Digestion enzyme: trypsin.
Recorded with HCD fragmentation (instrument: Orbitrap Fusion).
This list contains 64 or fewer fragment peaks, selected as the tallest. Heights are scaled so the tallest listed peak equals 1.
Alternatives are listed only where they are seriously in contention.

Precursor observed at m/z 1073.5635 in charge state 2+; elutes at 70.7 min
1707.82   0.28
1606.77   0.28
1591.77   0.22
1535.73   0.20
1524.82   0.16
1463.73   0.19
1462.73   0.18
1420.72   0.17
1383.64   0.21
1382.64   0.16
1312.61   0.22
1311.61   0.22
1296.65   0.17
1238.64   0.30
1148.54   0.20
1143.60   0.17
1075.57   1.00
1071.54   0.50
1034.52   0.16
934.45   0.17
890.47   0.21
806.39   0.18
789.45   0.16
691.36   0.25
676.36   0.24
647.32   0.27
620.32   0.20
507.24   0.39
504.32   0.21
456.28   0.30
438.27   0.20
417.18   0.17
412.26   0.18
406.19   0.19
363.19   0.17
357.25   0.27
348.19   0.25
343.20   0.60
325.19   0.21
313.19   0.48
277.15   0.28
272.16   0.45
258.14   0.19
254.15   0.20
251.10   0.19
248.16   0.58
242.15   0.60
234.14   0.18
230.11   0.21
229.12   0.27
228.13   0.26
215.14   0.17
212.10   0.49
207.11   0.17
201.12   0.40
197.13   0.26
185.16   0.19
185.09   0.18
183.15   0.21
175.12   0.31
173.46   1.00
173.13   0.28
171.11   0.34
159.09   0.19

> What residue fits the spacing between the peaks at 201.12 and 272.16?
Taking the difference yields 71.04, in agreement with alanine (A), residue mass 71.04.

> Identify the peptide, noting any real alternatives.
SLAALVESHYPQFVQLDTK
P(correct): 0.99

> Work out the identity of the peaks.
- 173.13: a2
- 201.12: b2
- 248.16: y2
- 254.15: b3-H2O
- 272.16: b3
- 325.19: b4-H2O
- 343.20: b4
- 363.19: y3
- 438.27: b5-H2O
- 456.28: b5
- 890.47: b9-H2O
- 1071.54: b10
- 1075.57: y9
- 1238.64: y10
- 1296.65: b12
- 1462.73: y12
- 1463.73: y12+i
- 1591.77: y13

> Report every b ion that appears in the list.
b2, b3, b4, b5, b10 and b12.

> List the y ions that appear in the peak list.
y2, y3, y9, y10, y12 and y13.

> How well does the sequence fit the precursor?
That is an error of +0.9 ppm, since the calculated m/z is 1073.5626.

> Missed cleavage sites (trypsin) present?
None were missed.